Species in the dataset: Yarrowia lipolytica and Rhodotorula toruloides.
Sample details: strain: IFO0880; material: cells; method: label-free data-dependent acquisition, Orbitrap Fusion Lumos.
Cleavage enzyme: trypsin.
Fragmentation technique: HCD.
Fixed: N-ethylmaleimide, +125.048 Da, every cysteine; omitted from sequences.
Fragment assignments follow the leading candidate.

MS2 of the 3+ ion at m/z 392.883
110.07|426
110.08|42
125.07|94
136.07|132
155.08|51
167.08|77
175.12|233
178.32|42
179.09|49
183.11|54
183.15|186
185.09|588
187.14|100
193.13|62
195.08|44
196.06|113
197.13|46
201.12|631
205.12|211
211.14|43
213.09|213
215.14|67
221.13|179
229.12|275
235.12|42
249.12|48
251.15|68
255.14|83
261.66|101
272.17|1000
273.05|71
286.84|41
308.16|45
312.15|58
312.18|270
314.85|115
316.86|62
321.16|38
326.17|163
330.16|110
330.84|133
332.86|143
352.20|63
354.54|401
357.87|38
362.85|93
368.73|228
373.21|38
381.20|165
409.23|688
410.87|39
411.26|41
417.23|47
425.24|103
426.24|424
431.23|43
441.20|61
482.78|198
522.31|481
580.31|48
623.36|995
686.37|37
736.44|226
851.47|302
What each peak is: 175.12 = y(1) | 272.17 = y(2) | 409.23 = y(3) | 205.12 = y(3)++ | 522.31 = y(4) | 261.66 = y(4)++ | 623.36 = y(5) | 312.18 = y(5)++ | 736.44 = y(6) | 368.73 = y(6)++ | 851.47 = y(7) | 426.24 = y(7)++ | 482.78 = y(8)++ | 354.54 = y(9)+++ | 213.09 = b(2) | 326.17 = b(3) | 441.20 = b(4) | 255.14 = y(2)-NH3 | 417.23 = y(7)-H2O++ | 195.08 = b(2)-H2O | 308.16 = b(3)-H2O | 185.09 = a(2) | 183.15 = int(PL-CO) | 187.14 = int(IT-CO) | 197.13 = int(IT-H2O) | 201.12 = int(LD-CO) | 211.14 = int(PL) | 215.14 = int(IT) | 229.12 = int(LD) | 235.12 = int(HP) | 251.15 = int(LH) | 312.15 = int(DIT-H2O) | 330.16 = int(DIT) | 352.20 = int(TLH) | 110.07 = immonium H
First choice: DPLDITLHPR
ID confidence: high, 99%
Theoretical neutral mass: 1175.6299 Da
Share of listed intensity explained: 81%
Residues the ladder does not order: none